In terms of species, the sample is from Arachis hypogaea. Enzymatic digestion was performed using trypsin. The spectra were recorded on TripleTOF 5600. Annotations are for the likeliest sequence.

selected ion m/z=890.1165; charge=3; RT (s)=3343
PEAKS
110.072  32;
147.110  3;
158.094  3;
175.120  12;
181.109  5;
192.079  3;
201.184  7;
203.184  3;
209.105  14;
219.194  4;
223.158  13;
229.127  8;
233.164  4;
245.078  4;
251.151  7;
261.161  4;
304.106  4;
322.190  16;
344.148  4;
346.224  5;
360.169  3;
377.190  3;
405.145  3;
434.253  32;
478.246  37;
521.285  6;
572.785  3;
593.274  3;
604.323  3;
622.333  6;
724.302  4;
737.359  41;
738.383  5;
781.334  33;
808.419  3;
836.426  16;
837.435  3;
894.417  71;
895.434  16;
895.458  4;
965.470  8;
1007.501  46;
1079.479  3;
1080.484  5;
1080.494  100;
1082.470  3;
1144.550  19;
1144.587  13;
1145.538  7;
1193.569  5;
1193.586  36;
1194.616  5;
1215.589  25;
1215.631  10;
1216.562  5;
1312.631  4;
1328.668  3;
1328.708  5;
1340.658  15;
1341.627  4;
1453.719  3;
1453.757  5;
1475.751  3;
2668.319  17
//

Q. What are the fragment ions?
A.
175.120,y1 +R
377.190,y3 +MA
478.246,y4 +T
593.274,y5 +D
724.302,y6 +M
781.334,y7 +G
894.417,y8 +I
1007.501,y9 +I
1144.550,y10 +H
572.785,y10^2
1215.589,y11 +A
1328.668,y12 +I
1475.751,y13 +F
738.383,y13^2
434.253,b1 +[+304.2054]-E
521.285,b2 +S
622.333,b3 +T
737.359,b4 +D
836.426,b5 +V
965.470,b6 +E
1080.494,b7 +D
1193.586,b8 +L
1340.658,b9 +F
1453.719,b10 +I
158.094,y1-17
229.127,y2-17
360.169,y3-17
604.323,b3-18
2668.319,p
233.164,LF-28 internal
245.078,ED internal
251.151,HI internal
261.161,LF internal
405.145,GMDT internal
110.072,imm H
837.435,b5 isotope

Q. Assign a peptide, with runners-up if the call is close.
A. [+304.2054]-ESTDVEDLFIAHIIGMDTMAR (99%)

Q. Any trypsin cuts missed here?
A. No site was missed.